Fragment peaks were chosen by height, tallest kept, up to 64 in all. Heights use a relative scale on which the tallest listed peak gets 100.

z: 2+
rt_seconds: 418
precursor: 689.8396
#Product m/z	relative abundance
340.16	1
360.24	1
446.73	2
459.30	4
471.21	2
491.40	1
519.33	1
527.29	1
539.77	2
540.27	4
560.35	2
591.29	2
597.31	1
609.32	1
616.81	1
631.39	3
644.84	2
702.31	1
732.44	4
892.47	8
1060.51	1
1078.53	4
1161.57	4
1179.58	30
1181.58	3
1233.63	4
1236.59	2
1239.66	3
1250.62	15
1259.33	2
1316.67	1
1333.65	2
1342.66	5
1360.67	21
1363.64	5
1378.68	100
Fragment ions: 360.24 = y(3) +GKR, 459.30 = y(4) +V, 560.35 = y(5) +T, 631.39 = y(6) +A, 732.44 = y(7) +T, 892.47 = y(8) +C[Carbamidomethyl], 446.73 = y(8)²⁺, 1078.53 = y(10) +GE, 539.77 = y(10)²⁺, 1179.58 = y(11) +T, 1250.62 = y(12) +A, 1060.51 = y(10)-H2O, 1161.57 = y(11)-H2O, 616.81 = y(12)-H2O²⁺, 340.16 = b(4)-H2O, 1378.68 = precursor
Best match: [Carbamidomethyl]-AATGEC[Carbamidomethyl]TATVGKR (low, 40%)

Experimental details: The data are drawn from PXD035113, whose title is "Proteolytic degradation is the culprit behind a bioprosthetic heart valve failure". Source organism: Homo sapiens. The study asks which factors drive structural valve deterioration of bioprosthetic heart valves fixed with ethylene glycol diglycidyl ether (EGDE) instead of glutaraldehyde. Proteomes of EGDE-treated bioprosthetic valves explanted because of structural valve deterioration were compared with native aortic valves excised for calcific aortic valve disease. Proteolytic enzyme: trypsin. Instrument | maXis.